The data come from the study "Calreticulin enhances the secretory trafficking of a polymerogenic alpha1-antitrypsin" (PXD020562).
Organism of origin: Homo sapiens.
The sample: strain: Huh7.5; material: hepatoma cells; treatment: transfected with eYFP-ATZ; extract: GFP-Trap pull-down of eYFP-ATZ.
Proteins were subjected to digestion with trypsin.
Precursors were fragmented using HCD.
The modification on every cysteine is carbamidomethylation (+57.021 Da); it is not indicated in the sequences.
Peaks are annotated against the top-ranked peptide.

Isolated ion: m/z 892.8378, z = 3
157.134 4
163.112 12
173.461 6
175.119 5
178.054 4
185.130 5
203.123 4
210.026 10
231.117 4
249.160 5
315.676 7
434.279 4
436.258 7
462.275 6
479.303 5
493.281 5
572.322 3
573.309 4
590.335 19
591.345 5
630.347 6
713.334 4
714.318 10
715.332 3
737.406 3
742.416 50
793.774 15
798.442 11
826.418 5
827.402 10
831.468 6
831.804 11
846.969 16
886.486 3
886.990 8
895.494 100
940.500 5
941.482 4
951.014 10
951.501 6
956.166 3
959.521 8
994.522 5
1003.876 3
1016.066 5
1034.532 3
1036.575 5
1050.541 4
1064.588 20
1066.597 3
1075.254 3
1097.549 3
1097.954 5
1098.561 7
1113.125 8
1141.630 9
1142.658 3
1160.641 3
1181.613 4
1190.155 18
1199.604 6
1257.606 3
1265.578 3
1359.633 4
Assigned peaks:
ion	m/z
y1 +R	175.119
y6	630.347
y6(2+)	315.676
y15(2+)	798.442
y16(2+) +P	846.969
y17(2+) +P	895.494
y18(2+) +Q	959.521
y19(2+) +L	1016.066
y20(2+) +P	1064.588
y21(2+) +P	1113.125
y22(2+) +G	1141.630
y23(2+) +P	1190.155
y23(3+)	793.774
y24(3+) +L	831.468
b2 +AL	185.130
y17-H2O(2+)	886.486
y17-NH3(2+)	886.990
y18-NH3(2+)	951.014
b5-H2O	434.279
a2	157.134
int(PPLQ)	436.258
int(PGPPL)	462.275
int(PGPPLQ)	590.335
y24(3+)+i	831.804
Best hit: ALLPGPPLQPPPPAPVLLYDQGGGRR
Certainty: 0.90
Chemical formula: C124H198N34O32
Calculated monoisotopic mass: 2675.4911 Da
Matched intensity: 57%
Bonds covered: 12 of 25
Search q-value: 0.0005
Protein match: Dual specificity protein phosphatase 9 (DUSP9, Q99956)
Position in protein: 63-88
Organism: Homo sapiens
Order not shown by the fragments: A1-L2, P12-D20, Q21-R25